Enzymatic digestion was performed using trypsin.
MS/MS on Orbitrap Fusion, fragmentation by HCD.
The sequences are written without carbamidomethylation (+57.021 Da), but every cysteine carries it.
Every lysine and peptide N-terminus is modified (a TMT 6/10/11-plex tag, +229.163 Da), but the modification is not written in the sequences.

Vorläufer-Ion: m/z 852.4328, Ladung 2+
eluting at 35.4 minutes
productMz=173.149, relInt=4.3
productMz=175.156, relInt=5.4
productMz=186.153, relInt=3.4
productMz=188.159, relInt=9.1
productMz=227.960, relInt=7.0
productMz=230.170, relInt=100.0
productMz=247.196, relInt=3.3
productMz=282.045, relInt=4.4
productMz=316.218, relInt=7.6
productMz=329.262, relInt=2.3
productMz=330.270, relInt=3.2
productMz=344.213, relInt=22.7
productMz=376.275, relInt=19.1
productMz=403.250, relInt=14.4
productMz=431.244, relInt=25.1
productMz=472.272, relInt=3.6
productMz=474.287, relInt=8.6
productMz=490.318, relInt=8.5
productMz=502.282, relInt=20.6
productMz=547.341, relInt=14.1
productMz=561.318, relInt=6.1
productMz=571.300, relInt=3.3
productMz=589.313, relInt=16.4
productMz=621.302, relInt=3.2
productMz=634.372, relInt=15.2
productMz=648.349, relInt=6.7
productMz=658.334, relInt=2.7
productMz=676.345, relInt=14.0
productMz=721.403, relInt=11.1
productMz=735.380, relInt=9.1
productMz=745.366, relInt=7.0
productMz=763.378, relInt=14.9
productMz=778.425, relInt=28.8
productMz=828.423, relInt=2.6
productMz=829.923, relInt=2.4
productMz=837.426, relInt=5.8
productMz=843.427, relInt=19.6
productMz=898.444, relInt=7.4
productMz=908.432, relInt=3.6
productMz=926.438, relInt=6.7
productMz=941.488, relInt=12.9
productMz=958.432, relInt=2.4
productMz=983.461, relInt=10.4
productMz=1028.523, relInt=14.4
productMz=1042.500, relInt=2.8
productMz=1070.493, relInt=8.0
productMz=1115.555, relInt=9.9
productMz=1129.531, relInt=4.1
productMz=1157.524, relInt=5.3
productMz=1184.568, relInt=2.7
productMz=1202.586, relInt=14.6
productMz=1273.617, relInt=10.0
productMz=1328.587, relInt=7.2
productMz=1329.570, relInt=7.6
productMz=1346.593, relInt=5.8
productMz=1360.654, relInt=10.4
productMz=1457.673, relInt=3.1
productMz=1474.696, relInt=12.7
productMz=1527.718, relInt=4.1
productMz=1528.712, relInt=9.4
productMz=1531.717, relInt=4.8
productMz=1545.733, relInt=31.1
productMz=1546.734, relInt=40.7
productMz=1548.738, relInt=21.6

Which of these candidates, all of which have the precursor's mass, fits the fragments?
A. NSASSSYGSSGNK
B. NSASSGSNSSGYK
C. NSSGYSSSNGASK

A: NSASSSYGSSGNK.

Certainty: 0.99
Ion assignments: 230.170 = tag ion, 316.218 = a(1), 344.213 = b(1), 376.275 = y(1), 403.250 = a(2), 431.244 = b(2), 474.287 = a(3), 490.318 = y(2), 502.282 = b(3), 547.341 = y(3), 561.318 = a(4), 571.300 = b(4)-H2O, 589.313 = b(4), 634.372 = y(4), 648.349 = a(5), 658.334 = b(5)-H2O, 676.345 = b(5), 721.403 = y(5), 735.380 = a(6), 745.366 = b(6)-H2O, 763.378 = b(6), 778.425 = y(6), 843.427 = precursor-H2O 2+, 898.444 = a(7), 908.432 = b(7)-H2O, 926.438 = b(7), 941.488 = y(7), 983.461 = b(8), 1028.523 = y(8), 1042.500 = a(9), 1070.493 = b(9), 1115.555 = y(9), 1129.531 = a(10), 1157.524 = b(10), 1184.568 = y(10)-H2O, 1202.586 = y(10), 1273.617 = y(11), 1328.587 = b(12), 1360.654 = y(12)